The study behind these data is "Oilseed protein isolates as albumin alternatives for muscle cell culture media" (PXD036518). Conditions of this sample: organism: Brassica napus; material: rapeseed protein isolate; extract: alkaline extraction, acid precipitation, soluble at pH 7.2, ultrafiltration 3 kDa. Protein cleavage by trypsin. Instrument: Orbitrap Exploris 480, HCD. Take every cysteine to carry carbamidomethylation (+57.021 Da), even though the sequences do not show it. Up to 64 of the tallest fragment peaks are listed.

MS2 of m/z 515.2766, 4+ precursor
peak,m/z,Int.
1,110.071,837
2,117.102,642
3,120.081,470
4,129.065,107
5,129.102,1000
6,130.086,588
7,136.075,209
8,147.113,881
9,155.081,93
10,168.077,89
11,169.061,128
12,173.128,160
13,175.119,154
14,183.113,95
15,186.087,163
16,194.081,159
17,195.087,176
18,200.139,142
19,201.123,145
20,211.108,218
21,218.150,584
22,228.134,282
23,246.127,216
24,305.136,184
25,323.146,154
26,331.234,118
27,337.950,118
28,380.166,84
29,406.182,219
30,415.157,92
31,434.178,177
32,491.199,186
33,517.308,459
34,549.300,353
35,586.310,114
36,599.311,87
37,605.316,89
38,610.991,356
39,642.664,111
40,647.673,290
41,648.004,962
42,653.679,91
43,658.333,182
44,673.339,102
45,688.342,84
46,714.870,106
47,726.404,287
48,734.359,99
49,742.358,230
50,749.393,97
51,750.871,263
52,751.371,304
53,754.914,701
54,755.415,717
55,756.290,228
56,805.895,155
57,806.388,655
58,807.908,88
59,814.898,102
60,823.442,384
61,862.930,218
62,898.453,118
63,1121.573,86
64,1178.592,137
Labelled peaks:
147.113: y1
218.150: y2
331.234: y3
726.404: y12^2
754.914: y13^2
823.442: y14^2
549.300: y14^3
610.991: y16^3
653.679: y17^3
228.134: b2
129.102: y1-H2O
130.086: y1-NH3
201.123: y2-NH3
211.108: b2-NH3
200.139: a2
323.146: int GQH
380.166: int GQHG
110.071: imm. H
120.081: imm. F
136.075: imm. Y
755.415: y13^2+i
Candidates, best first:
* VQGQHGPFQSTRIYQIAK, 90%
PTMs: none
Bonds covered: 8 of 17
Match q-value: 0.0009
Measured neutral mass: 2057.077 Da
Stretches of unproven order: G3-Q4, P7-Q15